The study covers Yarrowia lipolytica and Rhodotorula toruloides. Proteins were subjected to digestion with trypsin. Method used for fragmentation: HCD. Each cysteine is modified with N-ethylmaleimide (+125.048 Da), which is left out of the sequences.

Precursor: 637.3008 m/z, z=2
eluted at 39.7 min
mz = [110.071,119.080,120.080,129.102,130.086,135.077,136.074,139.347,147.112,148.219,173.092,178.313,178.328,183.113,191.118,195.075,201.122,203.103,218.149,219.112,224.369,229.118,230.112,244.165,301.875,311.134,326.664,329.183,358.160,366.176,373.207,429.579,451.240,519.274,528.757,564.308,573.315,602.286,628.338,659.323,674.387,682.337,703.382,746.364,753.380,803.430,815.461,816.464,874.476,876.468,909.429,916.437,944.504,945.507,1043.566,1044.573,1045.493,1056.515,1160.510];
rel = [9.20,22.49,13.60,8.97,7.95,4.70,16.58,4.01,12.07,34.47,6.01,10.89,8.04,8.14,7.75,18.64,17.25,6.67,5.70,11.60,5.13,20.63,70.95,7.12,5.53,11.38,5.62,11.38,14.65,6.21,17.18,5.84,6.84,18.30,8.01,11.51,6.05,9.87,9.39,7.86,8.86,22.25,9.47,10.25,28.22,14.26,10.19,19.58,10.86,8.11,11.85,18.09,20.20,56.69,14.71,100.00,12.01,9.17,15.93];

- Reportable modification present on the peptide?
  No, none to report.

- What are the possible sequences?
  {"LDEYAYSAVDK": "99%"}

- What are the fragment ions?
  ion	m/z
y_1	147.11
y_5	519.27
y_6	682.34
y_7	753.38
y_8	916.44
y_9	1045.49
y_10	1160.51
b_2	229.12
b_3	358.16
y_1-H2O	129.10
y_1-NH3	130.09
a_2	201.12
imm(Y)	136.07
Probably mixed in: TQVELENQIAK, charge 2, m/z 636.84; its peaks: y_2 218.15, b_2 230.11, b_3 329.18, y_7 815.46, y_8 944.50, y_9 1043.57